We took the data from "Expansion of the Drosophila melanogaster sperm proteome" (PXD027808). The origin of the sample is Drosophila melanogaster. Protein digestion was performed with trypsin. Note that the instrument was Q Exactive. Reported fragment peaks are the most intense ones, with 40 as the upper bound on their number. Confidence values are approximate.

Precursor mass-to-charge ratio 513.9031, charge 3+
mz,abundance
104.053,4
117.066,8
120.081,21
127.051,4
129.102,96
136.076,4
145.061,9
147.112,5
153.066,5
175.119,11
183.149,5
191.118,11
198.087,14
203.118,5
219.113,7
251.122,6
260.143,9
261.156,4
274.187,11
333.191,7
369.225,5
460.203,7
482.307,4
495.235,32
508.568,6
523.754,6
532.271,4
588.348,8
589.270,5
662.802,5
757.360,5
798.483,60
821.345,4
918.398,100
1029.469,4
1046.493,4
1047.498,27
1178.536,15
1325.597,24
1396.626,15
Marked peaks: y1 at 175.119, y2 at 274.187, y4 at 532.271, y6 at 821.345, y7 at 918.398, y8 at 1046.493, y8^2+ at 523.754, y9^2+ at 589.270, y10^2+ at 662.802, b2 at 145.061, y8-17 at 1029.469, b2-18 at 127.051, b3-18 at 198.087, a2 at 117.066, imm(M) at 104.053, imm(F) at 120.081
Best match: GSAFMKPC[Carbamidomethyl]EEEVR
Est. probability: 0.99
Mass error: +1.1 ppm | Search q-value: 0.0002 | Taxon: Drosophila melanogaster